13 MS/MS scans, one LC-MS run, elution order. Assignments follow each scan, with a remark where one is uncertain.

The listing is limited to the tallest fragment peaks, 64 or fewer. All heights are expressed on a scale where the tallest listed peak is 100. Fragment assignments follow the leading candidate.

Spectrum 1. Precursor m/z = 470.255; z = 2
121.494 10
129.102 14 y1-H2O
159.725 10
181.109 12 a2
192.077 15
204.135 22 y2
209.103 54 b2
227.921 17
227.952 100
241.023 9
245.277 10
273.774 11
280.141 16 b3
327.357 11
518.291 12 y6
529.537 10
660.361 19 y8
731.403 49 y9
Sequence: AHAAAGGTVGK
Posterior probability: 90%
Mods: none
Formula: C39H66N14O13

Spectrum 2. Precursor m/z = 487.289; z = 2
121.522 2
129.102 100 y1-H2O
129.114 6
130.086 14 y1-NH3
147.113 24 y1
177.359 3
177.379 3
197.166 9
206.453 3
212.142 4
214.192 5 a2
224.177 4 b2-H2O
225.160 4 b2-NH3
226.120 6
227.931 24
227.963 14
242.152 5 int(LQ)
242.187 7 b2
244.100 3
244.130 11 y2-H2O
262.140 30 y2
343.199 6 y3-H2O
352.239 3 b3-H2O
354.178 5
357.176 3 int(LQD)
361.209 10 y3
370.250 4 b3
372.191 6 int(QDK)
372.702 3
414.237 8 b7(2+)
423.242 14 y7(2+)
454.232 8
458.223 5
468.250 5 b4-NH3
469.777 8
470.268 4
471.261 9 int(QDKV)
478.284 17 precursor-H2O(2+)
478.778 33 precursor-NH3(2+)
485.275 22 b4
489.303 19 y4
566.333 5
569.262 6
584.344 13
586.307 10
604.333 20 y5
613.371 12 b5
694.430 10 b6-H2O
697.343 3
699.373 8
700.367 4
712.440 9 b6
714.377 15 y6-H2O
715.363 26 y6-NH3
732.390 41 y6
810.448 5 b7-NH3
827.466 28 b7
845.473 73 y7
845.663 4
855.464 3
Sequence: KLQDKVDK
Posterior probability: 99%
Mods: none
Formula: C42H76N12O14

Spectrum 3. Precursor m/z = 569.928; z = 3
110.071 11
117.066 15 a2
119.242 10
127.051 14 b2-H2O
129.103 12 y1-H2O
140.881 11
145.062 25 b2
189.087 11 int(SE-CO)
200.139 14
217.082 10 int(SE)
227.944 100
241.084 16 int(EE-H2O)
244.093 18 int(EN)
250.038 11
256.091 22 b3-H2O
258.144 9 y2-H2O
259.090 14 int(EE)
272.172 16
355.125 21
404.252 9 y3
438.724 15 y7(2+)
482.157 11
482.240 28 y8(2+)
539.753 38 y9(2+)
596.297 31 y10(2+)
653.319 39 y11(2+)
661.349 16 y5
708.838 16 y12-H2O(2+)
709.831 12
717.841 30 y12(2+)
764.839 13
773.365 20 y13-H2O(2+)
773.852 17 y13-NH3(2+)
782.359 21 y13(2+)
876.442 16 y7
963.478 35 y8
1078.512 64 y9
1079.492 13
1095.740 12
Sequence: GSEENLDSSQEQKEK
Posterior probability: 99%
Mods: none
Formula: C67H110N20O32
Protein: Alpha-adducin (Add1, A0AAX6T3R2)

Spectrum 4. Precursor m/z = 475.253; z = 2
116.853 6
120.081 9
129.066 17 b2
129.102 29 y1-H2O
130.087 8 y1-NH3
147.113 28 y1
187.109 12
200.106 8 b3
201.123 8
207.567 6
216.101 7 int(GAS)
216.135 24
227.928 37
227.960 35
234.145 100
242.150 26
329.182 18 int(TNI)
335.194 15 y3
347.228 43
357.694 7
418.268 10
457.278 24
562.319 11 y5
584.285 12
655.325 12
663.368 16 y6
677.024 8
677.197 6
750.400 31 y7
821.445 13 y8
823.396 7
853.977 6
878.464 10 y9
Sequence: AGASTNISTK
Posterior probability: 99%
Mods: none
Formula: C38H68N12O16
Protein: Nuclear pore complex protein Nup98-Nup96 (Nup98, A0AAX6PYH5)

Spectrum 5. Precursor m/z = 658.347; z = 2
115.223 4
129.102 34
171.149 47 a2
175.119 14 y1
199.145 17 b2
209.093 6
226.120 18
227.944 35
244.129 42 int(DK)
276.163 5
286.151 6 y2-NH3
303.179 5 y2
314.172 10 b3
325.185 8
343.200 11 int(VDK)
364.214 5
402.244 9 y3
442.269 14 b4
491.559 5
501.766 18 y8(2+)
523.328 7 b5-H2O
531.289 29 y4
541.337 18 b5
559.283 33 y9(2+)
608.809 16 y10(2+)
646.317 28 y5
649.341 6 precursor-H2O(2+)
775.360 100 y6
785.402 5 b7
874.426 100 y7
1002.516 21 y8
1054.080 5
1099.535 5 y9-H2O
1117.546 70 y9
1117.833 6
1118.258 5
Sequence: VVDKVEDEVQR
Posterior probability: 99%
Mods: none
Formula: C55H94N16O21

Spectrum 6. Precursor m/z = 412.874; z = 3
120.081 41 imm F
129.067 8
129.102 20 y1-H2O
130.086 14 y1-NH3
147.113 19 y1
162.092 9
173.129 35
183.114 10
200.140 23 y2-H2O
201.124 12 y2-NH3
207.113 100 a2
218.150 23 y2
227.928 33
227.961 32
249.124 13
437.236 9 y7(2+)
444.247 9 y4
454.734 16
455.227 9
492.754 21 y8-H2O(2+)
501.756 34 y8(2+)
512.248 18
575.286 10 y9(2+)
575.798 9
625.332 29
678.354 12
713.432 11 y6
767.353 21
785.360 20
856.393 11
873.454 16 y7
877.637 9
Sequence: SFEC[Carbamidomethyl]LRPEAK
Posterior probability: 99%
Mods: carbamidomethylation on C4
Formula: C53H85N15O17S

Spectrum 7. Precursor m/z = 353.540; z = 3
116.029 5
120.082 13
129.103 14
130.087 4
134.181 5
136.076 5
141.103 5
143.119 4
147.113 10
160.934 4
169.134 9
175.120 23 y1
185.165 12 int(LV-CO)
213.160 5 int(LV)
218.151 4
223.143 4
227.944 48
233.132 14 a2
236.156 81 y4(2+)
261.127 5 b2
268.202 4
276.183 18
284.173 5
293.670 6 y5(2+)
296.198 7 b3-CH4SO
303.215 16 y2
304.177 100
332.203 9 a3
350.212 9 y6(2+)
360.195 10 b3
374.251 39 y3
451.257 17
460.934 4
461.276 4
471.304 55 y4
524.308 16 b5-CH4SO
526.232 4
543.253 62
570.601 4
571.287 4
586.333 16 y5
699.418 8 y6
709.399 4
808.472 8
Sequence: M[Oxidation]LVIDPAKR
Posterior probability: 99%
Mods: oxidation on M1
Formula: C46H83N13O13S

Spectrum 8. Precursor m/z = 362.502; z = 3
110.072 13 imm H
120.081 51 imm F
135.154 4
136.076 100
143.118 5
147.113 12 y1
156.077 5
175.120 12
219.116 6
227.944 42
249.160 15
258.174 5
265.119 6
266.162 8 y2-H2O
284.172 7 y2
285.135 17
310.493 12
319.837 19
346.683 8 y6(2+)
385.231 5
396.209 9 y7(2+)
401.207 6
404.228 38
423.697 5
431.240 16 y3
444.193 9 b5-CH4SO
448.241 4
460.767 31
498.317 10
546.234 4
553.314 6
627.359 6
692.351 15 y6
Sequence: M[Oxidation]M[Oxidation]VGGFFHK
Posterior probability: 99%
Mods: oxidation on M1 and oxidation on M2
Formula: C49H72N12O12S2

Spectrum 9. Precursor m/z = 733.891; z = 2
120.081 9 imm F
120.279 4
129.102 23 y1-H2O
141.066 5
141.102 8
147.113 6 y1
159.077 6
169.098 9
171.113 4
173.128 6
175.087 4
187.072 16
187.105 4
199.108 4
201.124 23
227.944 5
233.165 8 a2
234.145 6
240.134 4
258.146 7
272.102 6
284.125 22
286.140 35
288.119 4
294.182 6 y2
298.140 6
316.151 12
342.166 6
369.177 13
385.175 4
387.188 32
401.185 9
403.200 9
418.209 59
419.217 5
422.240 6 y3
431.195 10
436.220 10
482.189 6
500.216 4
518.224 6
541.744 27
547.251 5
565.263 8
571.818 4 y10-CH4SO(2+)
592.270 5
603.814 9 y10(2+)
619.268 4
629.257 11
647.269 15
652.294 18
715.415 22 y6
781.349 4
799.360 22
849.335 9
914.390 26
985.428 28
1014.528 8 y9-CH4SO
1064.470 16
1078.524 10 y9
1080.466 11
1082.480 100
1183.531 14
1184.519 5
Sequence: FLKSEM[Oxidation]PPVQFK
Posterior probability: 90%
Mods: oxidation on M6
Formula: C69H107N15O18S

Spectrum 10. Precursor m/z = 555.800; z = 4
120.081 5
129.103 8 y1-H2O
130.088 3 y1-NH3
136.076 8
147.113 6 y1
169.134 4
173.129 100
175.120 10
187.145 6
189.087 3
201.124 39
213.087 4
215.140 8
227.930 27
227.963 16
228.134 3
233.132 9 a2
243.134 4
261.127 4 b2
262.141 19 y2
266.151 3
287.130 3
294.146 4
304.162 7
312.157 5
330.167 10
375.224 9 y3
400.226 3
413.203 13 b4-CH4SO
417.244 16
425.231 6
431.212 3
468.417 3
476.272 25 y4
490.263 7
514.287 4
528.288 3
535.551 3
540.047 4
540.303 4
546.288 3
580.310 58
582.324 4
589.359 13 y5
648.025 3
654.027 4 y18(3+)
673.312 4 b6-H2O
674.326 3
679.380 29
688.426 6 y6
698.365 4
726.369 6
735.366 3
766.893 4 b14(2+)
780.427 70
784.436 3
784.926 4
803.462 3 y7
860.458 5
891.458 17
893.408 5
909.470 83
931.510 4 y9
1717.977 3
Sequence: M[Oxidation]IESLTKDKVQAGDVITIDK
Posterior probability: 99%
Mods: oxidation on M1
Formula: C95H166N24O34S

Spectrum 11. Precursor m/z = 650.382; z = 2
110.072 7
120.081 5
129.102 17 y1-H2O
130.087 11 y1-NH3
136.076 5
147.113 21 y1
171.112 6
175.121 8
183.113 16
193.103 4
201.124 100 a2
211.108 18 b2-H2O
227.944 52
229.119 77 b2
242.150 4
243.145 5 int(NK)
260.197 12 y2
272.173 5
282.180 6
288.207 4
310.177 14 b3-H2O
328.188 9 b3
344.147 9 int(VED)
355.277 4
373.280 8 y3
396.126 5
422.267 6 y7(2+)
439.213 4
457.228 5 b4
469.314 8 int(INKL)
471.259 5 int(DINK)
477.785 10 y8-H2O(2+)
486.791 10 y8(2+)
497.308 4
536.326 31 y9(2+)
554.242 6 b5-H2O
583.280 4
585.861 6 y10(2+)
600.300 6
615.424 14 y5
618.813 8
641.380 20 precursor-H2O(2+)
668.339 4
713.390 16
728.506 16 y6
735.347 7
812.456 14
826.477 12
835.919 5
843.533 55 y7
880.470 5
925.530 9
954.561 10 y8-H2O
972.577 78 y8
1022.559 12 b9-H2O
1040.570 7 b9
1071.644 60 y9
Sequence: EVVEDINKLLK
Posterior probability: 99%
Mods: none
Formula: C58H102N14O19

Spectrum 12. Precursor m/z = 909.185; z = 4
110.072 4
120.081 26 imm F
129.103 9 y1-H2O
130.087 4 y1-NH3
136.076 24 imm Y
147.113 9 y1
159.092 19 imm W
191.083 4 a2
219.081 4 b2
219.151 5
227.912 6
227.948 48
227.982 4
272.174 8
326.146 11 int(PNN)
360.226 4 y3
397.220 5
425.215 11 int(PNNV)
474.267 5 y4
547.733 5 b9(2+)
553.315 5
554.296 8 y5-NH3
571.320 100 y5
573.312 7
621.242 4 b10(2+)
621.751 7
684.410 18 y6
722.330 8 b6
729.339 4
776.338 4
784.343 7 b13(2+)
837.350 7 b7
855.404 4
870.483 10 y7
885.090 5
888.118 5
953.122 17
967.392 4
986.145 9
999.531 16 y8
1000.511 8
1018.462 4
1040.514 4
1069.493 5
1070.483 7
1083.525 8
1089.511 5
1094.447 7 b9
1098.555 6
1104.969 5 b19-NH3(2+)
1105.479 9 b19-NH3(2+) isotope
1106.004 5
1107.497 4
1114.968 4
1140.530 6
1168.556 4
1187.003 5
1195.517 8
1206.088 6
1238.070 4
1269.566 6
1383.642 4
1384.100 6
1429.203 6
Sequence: MSM[Oxidation]KEVDEQM[Oxidation]LNVQNKNSSYFVEWIPNNVK
Posterior probability: 80%
Also possible: M[Oxidation]SMKEVDEQM[Oxidation]LNVQNKNSSYFVEWIPNNVK (confidence 5%)
The doubt is over which residue is modified.

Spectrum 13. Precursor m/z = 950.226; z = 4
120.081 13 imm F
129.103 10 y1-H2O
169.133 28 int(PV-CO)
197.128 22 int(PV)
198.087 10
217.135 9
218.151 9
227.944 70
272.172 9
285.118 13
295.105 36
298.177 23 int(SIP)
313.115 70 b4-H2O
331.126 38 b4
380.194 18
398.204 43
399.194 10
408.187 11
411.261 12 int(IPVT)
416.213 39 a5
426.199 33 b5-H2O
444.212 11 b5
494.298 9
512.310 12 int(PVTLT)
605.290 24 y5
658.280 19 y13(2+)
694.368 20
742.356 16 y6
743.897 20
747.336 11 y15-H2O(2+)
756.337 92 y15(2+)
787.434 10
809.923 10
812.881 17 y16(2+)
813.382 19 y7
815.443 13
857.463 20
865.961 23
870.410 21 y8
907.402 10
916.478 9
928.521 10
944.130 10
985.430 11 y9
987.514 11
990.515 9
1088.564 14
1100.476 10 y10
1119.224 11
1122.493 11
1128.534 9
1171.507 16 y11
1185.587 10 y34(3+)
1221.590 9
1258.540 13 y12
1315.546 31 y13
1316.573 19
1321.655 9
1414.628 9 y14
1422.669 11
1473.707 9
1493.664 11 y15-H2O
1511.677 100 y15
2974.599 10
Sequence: EGGSIPVTLTFQEATGKNVMLLPVGSADDGAHSQNEK
Posterior probability: 90%
Mods: none
Formula: C162H261N45O58S

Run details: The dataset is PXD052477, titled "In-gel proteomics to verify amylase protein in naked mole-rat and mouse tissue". The study covers Mus musculus and Heterocephalus glaber. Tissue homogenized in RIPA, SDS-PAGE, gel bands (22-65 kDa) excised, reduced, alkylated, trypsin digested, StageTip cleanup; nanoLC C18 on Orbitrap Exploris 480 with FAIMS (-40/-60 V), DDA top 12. Recorded for this sample: extract: in-gel tryptic digest. The sample was digested using trypsin. Instrument = Orbitrap Exploris 480; fragmentation = HCD.